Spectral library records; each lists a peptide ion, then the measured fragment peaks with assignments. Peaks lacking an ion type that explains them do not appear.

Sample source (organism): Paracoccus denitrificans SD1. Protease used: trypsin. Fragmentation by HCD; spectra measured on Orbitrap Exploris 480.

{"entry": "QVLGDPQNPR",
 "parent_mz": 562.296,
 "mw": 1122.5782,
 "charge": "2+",
 "data": {"896.457": [37.8, "y(8)"],"783.373": [27.6, "y(7)"],"726.355": [4.3, "y(6)"],"611.326": [100.0, "y(5)"],"594.300": [1.9, "y(5)-17"],"553.291": [22.3, "precursor-18^2"],"514.273": [1.7, "y(4)"],"495.256": [12.9, "b(5)-18"],"386.213": [4.1, "y(3)"],"381.213": [1.8, "b(4)-17"],"341.219": [3.1, "b(3)"],"340.163": [1.8, "int. PQN"],"324.192": [6.8, "b(3)-17"],"323.208": [4.0, "b(3)-18"],"306.167": [18.2, "y(5)^2"],"286.140": [13.8, "int. LGD"],"272.171": [13.0, "y(2)"],"228.134": [18.6, "b(2)"],"226.118": [3.3, "int. PQ"],"211.107": [1.6, "b(2)-17"],"210.124": [16.8, "b(2)-18"],"200.139": [47.9, "a(2)"],"175.119": [4.0, "y(1)"],"171.113": [5.1, "int. LG"],"143.118": [13.9, "int. LG-28"],"101.072": [8.8, "a(1)"],"86.097": [46.0, "imm L/I"],"84.045": [3.3, "imm Q-17"]}}
How sure: 99%